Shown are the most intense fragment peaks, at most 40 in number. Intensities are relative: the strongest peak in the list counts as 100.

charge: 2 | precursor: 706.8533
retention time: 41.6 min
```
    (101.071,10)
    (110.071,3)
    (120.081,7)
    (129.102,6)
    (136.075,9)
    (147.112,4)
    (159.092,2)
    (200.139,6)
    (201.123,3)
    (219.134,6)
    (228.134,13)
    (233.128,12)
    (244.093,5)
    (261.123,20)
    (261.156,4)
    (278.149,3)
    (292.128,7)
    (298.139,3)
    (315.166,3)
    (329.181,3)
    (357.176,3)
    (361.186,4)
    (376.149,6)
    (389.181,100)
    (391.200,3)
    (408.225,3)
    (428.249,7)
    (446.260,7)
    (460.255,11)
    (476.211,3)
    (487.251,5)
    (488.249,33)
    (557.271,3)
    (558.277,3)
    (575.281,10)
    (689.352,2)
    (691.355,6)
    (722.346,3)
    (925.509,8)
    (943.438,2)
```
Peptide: GADILHDPWFNK
Reliability: confident
PTMs: none; Theoretical neutral mass: 1411.6884 Da; Precursor error: +2.5 ppm; Bond coverage: 7 of 11; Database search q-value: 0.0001; Neutral mass: 1411.692 Da; Residues whose order the peaks leave open: G1-D3, H6-D7, P8-W9
Marked peaks: 101.071 = a2 | 110.071 = imm(H) | 120.081 = imm(F) | 129.102 = y1-H2O | 147.112 = y1 | 159.092 = imm(W) | 244.093 = b3 | 261.156 = y2 | 329.181 = a4 | 357.176 = b4 | 391.200 = y3-NH3 | 408.225 = y3 | 691.355 = y5 | 722.346 = b7 | 943.438 = y7

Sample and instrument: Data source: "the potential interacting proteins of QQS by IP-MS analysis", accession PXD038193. Sample origin: Arabidopsis thaliana. Conditions of this sample: material: anthers; time: flower stage 12-15; genotype: wild type; extract: anti-FLAG immunoprecipitation. Enzyme used for proteolysis: trypsin. Instrument and fragmentation method: LTQ, HCD.